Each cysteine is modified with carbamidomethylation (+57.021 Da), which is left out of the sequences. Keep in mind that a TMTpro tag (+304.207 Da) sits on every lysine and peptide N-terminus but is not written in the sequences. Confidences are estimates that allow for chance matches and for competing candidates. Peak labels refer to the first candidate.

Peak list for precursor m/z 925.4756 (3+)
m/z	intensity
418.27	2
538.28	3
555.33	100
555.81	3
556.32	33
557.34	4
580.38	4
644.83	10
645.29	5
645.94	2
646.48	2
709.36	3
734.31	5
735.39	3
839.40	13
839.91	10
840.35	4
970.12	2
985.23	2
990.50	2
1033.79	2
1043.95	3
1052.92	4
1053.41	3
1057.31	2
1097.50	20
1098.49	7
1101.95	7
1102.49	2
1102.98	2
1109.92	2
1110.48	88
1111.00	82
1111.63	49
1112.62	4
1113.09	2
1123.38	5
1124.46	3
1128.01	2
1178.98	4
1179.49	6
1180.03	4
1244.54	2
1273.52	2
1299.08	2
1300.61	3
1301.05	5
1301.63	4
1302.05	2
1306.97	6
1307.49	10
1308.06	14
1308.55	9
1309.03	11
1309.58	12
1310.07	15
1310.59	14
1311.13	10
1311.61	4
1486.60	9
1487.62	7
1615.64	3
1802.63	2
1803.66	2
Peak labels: 418.27 (b1), 538.28 (y5-NH3), 555.33 (y5), 580.38 (y8(2+)), 644.83 (y9(2+)), 709.36 (b4), 839.40 (y12(2+)), 1033.79 (y15(2+)), 1043.95 (b13-H2O(2+)), 1052.92 (b13(2+)), 1097.50 (b7), 1098.49 (b7 iso1), 1110.48 (b14(2+)), 1178.98 (y18(2+)), 1300.61 (b18(2+)), 1486.60 (b10), 1487.62 (b10 iso1), 1615.64 (b11)
Proposed peptide: LGSFSWDNCDEGKDPAVIR
Probability: 0.99
Elemental formula: C109[13C]14H190N28[15N]4O38S
Cleavages seen: 8 of 18
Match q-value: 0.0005
Precursor neutral mass: 2773.405 Da
Order not fixed by the main ion series: G2-F4, S5-D7, N8-D10, G12-K13, P15-I18

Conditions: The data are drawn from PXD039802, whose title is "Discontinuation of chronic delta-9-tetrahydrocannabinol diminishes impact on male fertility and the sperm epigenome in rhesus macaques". Organism: Macaca mulatta. Recorded for this sample: run type: fraction series; material: seminal fluid; mixed conditions: pre-THC, moderate THC, heavy THC and post-discontinuation samples plus pooled reference. Proteolysis: trypsin. MS/MS acquired on Orbitrap Fusion. Expect fragment mass errors of up to 0.5 m/z.